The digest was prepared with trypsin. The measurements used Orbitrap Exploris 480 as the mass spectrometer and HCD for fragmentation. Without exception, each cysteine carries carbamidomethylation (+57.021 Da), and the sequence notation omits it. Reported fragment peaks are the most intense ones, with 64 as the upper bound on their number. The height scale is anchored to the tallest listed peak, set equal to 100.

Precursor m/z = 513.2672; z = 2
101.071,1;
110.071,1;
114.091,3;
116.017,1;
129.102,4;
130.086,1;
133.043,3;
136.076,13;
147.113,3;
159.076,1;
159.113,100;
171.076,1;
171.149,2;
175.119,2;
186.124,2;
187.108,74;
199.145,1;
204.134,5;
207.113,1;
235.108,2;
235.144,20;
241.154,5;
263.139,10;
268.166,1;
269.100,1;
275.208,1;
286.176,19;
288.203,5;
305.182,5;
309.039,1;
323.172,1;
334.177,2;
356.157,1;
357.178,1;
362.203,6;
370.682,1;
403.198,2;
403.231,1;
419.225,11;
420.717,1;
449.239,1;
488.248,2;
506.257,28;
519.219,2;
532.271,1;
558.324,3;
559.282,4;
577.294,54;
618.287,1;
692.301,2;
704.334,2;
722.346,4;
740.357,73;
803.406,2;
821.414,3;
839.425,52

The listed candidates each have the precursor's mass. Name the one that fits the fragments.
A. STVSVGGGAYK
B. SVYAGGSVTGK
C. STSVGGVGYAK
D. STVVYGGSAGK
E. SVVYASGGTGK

E fits best. Number of matched b and y ions: 2 for A, 5 for B, 2 for C, 4 for D and 13 for E.

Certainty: 99%
Matched peaks: 129.102 y_1-18; 130.086 y_1-17; 136.076 Imm-Y; 147.113 y_1; 159.076 internal AS; 159.113 a_2; 171.149 internal VV-28; 186.124 y_2-18; 187.108 b_2; 199.145 internal VV; 204.134 y_2; 207.113 internal YA-28; 235.108 internal YA; 235.144 internal VY-28; 263.139 internal VY; 268.166 b_3-18; 286.176 b_3; 305.182 y_3; 334.177 internal VYA; 362.203 y_4; 370.682 y_8^2; 419.225 y_5; 449.239 b_4; 488.248 y_6-18; 506.257 y_6; 559.282 y_7-18; 577.294 y_7; 722.346 y_8-18; 740.357 y_8; 821.414 y_9-18; 839.425 y_9